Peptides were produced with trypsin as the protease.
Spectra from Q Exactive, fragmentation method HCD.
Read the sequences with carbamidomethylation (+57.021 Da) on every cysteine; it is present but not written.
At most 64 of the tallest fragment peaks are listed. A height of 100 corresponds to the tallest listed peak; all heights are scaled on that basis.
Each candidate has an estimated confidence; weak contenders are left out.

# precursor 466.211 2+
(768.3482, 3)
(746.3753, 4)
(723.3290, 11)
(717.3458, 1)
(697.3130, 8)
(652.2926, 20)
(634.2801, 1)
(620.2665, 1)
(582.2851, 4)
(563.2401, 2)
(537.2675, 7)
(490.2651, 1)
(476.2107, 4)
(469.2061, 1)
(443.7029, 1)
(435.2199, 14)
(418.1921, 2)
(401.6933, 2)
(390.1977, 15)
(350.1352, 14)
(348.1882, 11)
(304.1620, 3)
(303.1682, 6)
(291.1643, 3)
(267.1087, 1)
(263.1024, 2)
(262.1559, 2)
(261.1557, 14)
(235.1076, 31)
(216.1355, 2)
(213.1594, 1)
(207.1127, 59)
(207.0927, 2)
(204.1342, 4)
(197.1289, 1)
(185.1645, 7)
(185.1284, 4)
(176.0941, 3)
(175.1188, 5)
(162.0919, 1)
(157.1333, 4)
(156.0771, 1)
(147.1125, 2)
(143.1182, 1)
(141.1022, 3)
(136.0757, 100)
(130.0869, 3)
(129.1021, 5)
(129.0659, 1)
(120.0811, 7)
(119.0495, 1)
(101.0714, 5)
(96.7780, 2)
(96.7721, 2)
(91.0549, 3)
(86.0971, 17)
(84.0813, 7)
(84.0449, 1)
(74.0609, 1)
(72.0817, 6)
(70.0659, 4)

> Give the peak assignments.
y1 +R: 175.12
y2 +E: 304.16
y4 +GD: 476.21
y5 +S: 563.24
y6 +G: 620.27
y8-H2O^2+: 401.69
b2-H2O: 207.11
a1: 84.04
a2: 197.13
L/I immonium: 86.10
Q immonium: 101.07

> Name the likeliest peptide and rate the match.
[Gln->pyro-Glu]-QLSGSGDER [probable]